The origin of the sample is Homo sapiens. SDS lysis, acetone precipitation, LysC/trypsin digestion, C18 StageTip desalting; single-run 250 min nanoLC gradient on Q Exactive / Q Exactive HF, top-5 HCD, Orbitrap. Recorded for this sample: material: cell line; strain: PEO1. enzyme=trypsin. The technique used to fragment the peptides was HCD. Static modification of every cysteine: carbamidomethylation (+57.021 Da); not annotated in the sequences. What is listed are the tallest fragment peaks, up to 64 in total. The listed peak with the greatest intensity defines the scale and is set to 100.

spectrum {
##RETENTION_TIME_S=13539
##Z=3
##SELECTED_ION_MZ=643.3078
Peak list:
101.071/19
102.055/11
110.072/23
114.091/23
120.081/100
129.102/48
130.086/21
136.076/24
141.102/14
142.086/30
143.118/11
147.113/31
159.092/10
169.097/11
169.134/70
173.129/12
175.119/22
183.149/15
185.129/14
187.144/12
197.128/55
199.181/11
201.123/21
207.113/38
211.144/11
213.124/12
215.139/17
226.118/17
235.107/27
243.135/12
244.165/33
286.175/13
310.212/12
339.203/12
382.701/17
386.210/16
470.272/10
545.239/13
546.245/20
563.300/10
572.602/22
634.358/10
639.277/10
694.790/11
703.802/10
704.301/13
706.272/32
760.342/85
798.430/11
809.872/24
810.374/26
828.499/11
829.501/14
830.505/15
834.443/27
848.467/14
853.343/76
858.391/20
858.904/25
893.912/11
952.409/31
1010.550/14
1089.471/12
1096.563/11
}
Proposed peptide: (+42.01)-VAPVLETSHVFCCPNR (99%)
PTMs: acetylation on the N-terminus
Precursor mass error: -3.4 ppm
Explained intensity: 60%
Bond coverage: 13 of 15
Neutral mass: 1926.902 Da
Order not fixed by the main ion series: T7-S8, P14-N15
Fragment matches: 175.12 -> y1+ | 386.21 -> y3+ | 546.25 -> y4+ | 706.27 -> y5+ | 853.34 -> y6+ | 952.41 -> y7+ | 1089.47 -> y8+ | 545.24 -> y8++ | 639.28 -> y10++ | 703.80 -> y11++ | 760.34 -> y12++ | 809.87 -> y13++ | 858.39 -> y14++ | 572.60 -> y14+++ | 893.91 -> y15++ | 142.09 -> b1+ | 213.12 -> b2+ | 694.79 -> y11-H2O++ | 114.09 -> a1+ | 185.13 -> a2+ | 141.10 -> internal-AP-CO | 169.10 -> internal-AP | 169.13 -> internal-PV-CO | 197.13 -> internal-PV | 215.14 -> internal-LE-CO | 243.14 -> internal-LE | 310.21 -> internal-PVL | 102.06 -> immonium E | 110.07 -> immonium H | 120.08 -> immonium F | 704.30 -> y11++ M+1 | 810.37 -> y13++ M+1